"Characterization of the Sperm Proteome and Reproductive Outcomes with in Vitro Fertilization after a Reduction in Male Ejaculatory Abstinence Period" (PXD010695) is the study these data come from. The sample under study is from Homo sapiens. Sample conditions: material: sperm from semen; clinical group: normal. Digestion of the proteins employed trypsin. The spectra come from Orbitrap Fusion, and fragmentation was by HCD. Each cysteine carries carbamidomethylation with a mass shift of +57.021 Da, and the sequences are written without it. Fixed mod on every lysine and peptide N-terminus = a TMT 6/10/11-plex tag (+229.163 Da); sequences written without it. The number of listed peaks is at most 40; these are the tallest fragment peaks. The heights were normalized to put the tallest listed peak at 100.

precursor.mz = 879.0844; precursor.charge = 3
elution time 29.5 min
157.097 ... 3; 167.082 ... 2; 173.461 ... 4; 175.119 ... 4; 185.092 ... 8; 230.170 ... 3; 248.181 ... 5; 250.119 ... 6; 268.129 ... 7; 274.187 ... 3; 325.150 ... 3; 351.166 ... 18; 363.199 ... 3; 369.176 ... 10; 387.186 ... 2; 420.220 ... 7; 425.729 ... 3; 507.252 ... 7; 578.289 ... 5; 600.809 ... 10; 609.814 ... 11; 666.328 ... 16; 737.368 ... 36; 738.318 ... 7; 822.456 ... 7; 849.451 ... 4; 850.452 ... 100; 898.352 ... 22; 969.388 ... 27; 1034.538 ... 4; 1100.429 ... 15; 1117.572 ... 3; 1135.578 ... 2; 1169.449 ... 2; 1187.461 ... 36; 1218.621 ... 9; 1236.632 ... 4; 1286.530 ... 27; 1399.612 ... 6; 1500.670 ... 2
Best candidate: SAYDALPSTTIVSMACCASGSTR
Reliability: 99%
Formula: C105[13C]4H180N29[15N]O39S3; Precursor mass error: +0.9 ppm; Intensity explained: 81%; Bonds covered: 17 of 22; Source protein: Glycogen debranching enzyme (AGL, P35573); Residues: 636-658; Organism: Homo sapiens
Fragment assignments: y1 (175.119); y3 (363.199); y4 (420.220); y5 (507.252); y6 (578.289); y7 (738.318); y8 (898.352); y9 (969.388); y10 (1100.429); y11 (1187.461); y12 (1286.530); y13 (1399.612); y14 (1500.670); b4 (666.328); b5 (737.368); b6 (850.452); b8 (1034.538); b9 (1135.578); b10 (1236.632); y11-18 (1169.449); b9-18 (1117.572); b10-18 (1218.621); a6 (822.456); internal PS-28 (157.097); internal PS-18 (167.082); internal PS (185.092); internal PSTT (387.186); tag ion (230.170)